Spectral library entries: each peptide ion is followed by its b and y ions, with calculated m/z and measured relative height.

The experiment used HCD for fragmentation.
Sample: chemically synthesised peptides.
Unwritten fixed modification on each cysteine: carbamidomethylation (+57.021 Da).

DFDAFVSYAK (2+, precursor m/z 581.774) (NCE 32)
MZ=147.113|INT=160 "y1";MZ=218.150|INT=180 "y2";MZ=263.103|INT=440 "b2";MZ=378.130|INT=480 "b3";MZ=381.213|INT=180 "y3";MZ=449.167|INT=150 "b4";MZ=468.245|INT=420 "y4";MZ=524.261|INT=20 "y9²⁺";
MZ=567.314|INT=370 "y5";MZ=596.235|INT=30 "b5";MZ=695.304|INT=10 "b6";MZ=714.382|INT=549 "y6";MZ=785.419|INT=420 "y7";MZ=900.446|INT=999 "y8";MZ=1047.515|INT=30 "y9"

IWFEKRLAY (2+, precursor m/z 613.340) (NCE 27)
MZ=182.081|INT=40 "y1";MZ=253.118|INT=20 "y2";MZ=300.171|INT=340 "b2";MZ=447.239|INT=30 "b3";MZ=463.758|INT=230 "y7²⁺";MZ=487.285|INT=30 "b7²⁺";MZ=522.303|INT=70 "y4";MZ=522.803|INT=80 "b8²⁺";
MZ=556.798|INT=629 "y8²⁺";MZ=576.282|INT=20 "b4";MZ=650.398|INT=190 "y5";MZ=779.441|INT=250 "y6";MZ=860.478|INT=20 "b6";MZ=926.509|INT=999 "y7";MZ=1112.589|INT=110 "y8"

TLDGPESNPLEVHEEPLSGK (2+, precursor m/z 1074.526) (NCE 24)
MZ=501.303|INT=333 "y5";MZ=814.358|INT=111 "b8";MZ=881.436|INT=111 "y16²⁺";MZ=896.447|INT=333 "y8";MZ=909.947|INT=999 "y17²⁺";MZ=967.461|INT=444 "y18²⁺";MZ=995.516|INT=222 "y9";MZ=1334.695|INT=555 "y12";
MZ=1647.750|INT=222 "b15"